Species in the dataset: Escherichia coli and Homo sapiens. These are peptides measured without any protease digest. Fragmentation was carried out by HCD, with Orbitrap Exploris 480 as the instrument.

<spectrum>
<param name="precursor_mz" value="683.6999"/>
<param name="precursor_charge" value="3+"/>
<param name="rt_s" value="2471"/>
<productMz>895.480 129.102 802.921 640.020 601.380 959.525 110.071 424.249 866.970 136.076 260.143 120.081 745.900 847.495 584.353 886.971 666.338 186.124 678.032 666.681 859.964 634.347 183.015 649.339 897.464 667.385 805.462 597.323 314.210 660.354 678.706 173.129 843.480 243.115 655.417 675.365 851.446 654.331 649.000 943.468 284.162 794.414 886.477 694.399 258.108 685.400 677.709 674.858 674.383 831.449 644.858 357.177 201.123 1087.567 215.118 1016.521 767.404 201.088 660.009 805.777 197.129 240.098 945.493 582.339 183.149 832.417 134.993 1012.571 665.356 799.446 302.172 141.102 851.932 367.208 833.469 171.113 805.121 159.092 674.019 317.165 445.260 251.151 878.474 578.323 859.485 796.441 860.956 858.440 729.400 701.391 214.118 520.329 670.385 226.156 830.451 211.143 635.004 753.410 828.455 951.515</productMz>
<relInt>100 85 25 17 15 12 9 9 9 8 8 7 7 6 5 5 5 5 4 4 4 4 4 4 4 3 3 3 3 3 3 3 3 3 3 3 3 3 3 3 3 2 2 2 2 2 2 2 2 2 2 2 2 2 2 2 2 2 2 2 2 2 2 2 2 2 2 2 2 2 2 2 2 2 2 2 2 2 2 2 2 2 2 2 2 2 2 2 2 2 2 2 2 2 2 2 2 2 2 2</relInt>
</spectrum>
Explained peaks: 847.495 [y7] | 424.249 [y7^2+] | 644.858 [y12^2+] | 694.399 [y13^2+ +V] | 745.900 [y14^2+ +C] | 802.921 [y15^2+ +N] | 866.970 [y16^2+ +K] | 895.480 [y17^2+ +G] | 597.323 [y17^3+] | 959.525 [y18^2+ +K] | 640.020 [y18^3+] | 260.143 [b2 +MK] | 317.165 [b3 +G] | 445.260 [b4 +K] | 832.417 [b8] | 945.493 [b9 +I] | 1087.567 [b11 +AA] | 831.449 [b15^2+] | 859.964 [b16^2+ +G] | 201.088 [y2-NH3] | 794.414 [y15-NH3^2+] | 886.477 [y17-H2O^2+] | 886.971 [y17-NH3^2+] | 243.115 [b2-NH3] | 851.446 [b16-NH3^2+] | 678.032 [parent-NH3^3+] | 171.113 [int VA] | 186.124 [int KG] | 258.108 [int AAD] | 120.081 [imm(F)]
Top candidate: MKGKNCVAIAADRRFGIQA (confidence 99%)
Theoretical neutral mass: 2048.0772 Da; Precursor mass error: +0.3 ppm; Bonds covered: 13 of 18; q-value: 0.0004; Protein match: Proteasome subunit beta type-3 (PSMB3, P49720); Location: 14-32; Measured neutral mass: 2048.078 Da; Order not fixed by the main ion series: R13-F15, I17-A19